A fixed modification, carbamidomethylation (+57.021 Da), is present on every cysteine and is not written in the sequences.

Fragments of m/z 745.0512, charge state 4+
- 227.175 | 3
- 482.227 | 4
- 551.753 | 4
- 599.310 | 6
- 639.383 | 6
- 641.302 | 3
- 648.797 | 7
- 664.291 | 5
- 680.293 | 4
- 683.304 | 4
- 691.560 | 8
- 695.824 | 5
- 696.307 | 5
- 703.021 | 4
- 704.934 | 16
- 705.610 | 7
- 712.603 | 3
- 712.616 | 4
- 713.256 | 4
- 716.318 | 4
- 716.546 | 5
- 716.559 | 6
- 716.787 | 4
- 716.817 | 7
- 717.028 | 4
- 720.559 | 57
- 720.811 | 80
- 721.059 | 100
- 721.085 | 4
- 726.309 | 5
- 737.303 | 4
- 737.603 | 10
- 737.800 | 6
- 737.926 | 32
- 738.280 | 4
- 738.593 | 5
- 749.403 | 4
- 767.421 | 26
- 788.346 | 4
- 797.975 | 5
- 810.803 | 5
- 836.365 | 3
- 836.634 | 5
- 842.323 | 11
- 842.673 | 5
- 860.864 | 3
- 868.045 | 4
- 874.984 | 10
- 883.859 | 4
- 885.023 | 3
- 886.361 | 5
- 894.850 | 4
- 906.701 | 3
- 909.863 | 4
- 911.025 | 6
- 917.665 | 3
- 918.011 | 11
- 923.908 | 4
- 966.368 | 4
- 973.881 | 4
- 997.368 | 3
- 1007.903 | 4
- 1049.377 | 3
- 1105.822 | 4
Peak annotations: prec-H3PO4(4+) M+2 at 721.059, prec-H3PO4(4+) M+1 at 720.811, prec-H3PO4(4+) at 720.559, b7 at 767.421, y17(3+) at 737.603, y21(3+) at 874.984, y12(2+) M+1 at 737.800, y15(2+) at 973.881, y12(2+) at 737.303, y23(4+) at 716.787, b2 at 227.175, y5 at 641.302, y22(3+) at 917.665
Peptide matches:
1) LLKPGEEPS[+79.9663]EY[+79.9663]TDEEDTKDHNKQD | 35%
2) LLKPGEEPS[+79.9663]EYT[+79.9663]DEEDTKDHNKQD | 30%
3) LLKPGEEPS[+79.9663]EYTDEEDT[+79.9663]KDHNKQD | 10%
4) LLKPGEEPSEY[+79.9663]T[+79.9663]DEEDTKDHNKQD | 5%
Too few site-determining ions to place the modification firmly.
Measured neutral mass: 2976.176 Da

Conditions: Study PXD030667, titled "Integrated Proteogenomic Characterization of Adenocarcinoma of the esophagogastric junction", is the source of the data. In terms of species, the sample is from Homo sapiens. enzyme=trypsin. MS/MS acquired on autoflex.